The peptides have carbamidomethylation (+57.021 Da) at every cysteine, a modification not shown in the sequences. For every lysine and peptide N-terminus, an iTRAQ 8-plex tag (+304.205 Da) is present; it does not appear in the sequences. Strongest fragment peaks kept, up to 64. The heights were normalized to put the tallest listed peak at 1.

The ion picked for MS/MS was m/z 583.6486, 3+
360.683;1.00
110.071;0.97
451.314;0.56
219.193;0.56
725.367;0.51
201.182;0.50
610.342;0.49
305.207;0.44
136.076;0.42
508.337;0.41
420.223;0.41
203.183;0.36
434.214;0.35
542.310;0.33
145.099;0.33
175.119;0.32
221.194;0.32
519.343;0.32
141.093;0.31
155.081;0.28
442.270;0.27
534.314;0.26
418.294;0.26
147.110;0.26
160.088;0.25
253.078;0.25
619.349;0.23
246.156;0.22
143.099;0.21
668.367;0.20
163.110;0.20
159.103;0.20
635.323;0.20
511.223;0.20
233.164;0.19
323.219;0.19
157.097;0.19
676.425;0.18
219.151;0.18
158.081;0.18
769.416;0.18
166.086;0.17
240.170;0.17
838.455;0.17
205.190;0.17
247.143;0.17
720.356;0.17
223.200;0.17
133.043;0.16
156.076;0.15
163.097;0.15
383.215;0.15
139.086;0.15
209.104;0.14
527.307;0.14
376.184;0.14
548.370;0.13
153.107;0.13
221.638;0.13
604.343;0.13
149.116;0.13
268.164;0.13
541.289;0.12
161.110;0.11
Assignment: HYN[+0.9840]FLTCGK (high, 98%)
Modified residues: deamidation on N3 | Elemental formula: C65[13C]14H121N19[15N]2O21S | Precursor error: +3.6 ppm | Intensity explained: 31% | Cleavages seen: 7 of 8 | Taxon: Penaeus vannamei | Order not fixed by the main ion series: Y2-N3
Matched peaks: {"y(1)+": 451.314, "y(2)+": 508.337, "y(3)+": 668.367, "y(4)+": 769.416, "b(1)+": 442.270, "b(1)++": 221.638, "b(3)+": 720.356, "b(3)++": 360.683, "b(4)++": 434.214, "b(6)++": 541.289, "y(2)-NH3++": 246.156, "internal N[+0.9840]FL": 376.184, "immonium H": 110.071, "immonium C(cam)": 133.043, "immonium Y": 136.076}

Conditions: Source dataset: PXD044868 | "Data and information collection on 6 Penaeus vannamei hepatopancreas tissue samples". Source species: Penaeus vannamei. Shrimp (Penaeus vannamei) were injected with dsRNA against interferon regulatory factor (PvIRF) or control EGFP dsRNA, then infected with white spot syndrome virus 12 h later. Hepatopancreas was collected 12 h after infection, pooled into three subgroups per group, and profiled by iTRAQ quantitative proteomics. Sample details: material: hepatopancreas; treatment: white spot syndrome virus infection; time: 12 h post infection. Proteolysis: trypsin. Instrument for these spectra: Q Exactive HF.